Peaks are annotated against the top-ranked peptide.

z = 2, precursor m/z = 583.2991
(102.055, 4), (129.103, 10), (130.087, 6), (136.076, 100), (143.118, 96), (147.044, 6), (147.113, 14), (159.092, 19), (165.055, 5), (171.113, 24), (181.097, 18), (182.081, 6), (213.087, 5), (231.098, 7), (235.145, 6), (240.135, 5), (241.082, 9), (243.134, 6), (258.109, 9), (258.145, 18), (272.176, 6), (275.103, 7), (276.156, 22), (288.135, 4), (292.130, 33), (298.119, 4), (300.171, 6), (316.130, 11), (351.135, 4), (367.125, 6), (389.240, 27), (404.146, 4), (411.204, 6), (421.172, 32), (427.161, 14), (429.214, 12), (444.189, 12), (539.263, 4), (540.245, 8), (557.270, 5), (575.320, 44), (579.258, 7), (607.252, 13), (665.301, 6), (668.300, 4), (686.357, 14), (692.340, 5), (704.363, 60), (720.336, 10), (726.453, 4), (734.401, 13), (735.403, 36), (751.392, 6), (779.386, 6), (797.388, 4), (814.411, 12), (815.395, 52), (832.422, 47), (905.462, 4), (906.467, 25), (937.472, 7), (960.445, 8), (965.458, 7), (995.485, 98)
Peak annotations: 147.113: y1, 276.156: y2, 389.240: y3, 575.320: y4, 704.363: y5, 832.422: y6, 995.485: y7, 171.113: b2, 129.103: y1-18, 130.087: y1-17, 258.145: y2-18, 686.357: y5-18, 814.411: y6-18, 815.395: y6-17, 539.263: y8-17^2, 143.118: a2, 243.134: internal-LE, 258.109: internal-QE, 272.176: internal-WL-28, 288.135: internal-EW-28, 292.130: internal-YQ, 298.119: internal-EW-18, 300.171: internal-WL, 316.130: internal-EW, 411.204: internal-EWL-18, 421.172: internal-YQE, 429.214: internal-EWL, 444.189: internal-QEW, 557.270: internal-QEWL, 607.252: internal-YQEW, 102.055: immonium E, 136.076: immonium Y, 159.092: immonium W
Proposed sequence: AVYQEWLEK
Confidence in the match: near certain, 99%
PTMs: none
Molecular formula: C55H80N12O16
Calculated mass: 1164.5815 Da
Intensity explained: 76%
Backbone bonds with an ion: 7 of 8
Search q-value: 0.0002
Taxon: Homo sapiens
Neutral mass: 1164.584 Da
Order not shown by the fragments: A1-V2

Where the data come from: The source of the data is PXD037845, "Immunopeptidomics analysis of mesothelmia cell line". The sample was prepared from Homo sapiens. Cryomilled cells lysed in IGEPAL buffer; HLA-I complexes captured with W6/32 antibody, eluted with 10% acetic acid, RP-HPLC fractionated into 48 fractions concatenated to 10; nanoLC C18 Orbitrap Fusion DDA, HCD, no enzyme. Data were acquired on peptides that had not been treated with a protease. MS/MS acquired on Orbitrap Fusion.